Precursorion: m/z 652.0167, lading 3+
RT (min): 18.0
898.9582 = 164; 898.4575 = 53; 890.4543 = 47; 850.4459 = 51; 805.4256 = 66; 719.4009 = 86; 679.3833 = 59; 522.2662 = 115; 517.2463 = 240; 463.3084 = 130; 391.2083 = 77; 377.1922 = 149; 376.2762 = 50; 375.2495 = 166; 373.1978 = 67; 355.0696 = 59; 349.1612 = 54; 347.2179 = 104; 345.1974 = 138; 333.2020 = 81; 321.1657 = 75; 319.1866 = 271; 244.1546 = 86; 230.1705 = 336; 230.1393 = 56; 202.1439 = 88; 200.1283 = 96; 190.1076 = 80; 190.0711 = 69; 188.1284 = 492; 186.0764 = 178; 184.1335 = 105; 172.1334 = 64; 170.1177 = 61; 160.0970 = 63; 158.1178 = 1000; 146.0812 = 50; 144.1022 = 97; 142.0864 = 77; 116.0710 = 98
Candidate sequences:
#1 (tmt)-DGDEK(tmt)TGNSESK(tmt) [confident, 99%]
Modified residues: a TMT 6/10/11-plex tag on the N-terminus, a TMT 6/10/11-plex tag on K5 and a TMT 6/10/11-plex tag on K12 | Calculated mass: 1953.0259 Da | Mass error: +1.2 ppm | Intensity explained: 21% | Backbone bonds with an ion: 6 of 11 | Protein match: Microtubule-associated protein 4 (Map4, P27546) | Protein positions: 52-63 | Protein's organism: Mus musculus | Measured neutral mass: 1953.028 Da | Stretches of unproven order: G2-D3, E4-T6, G7-N8, S9-E10
Labelled peaks: whole tag = 230.17; b1 = 345.20; y1 = 376.28; y2 = 463.31; b3 = 517.25; y4 = 679.38; y9++ = 719.40; y11++ = 805.43; y6 = 850.45

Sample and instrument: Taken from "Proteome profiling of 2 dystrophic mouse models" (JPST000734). Sample organism: Mus musculus. Sample conditions: strain: C57BL/6 background; material: tibialis anterior muscle; health: mixed: healthy and Duchenne muscular dystrophy models; time: 16 weeks of age; multiplexed genotypes: wild type, mdx, mdx52 (3 mice each); fraction: IEF fraction 33. The digesting enzyme was trypsin. For these measurements the instrument was Q Exactive and fragmentation was done by HCD.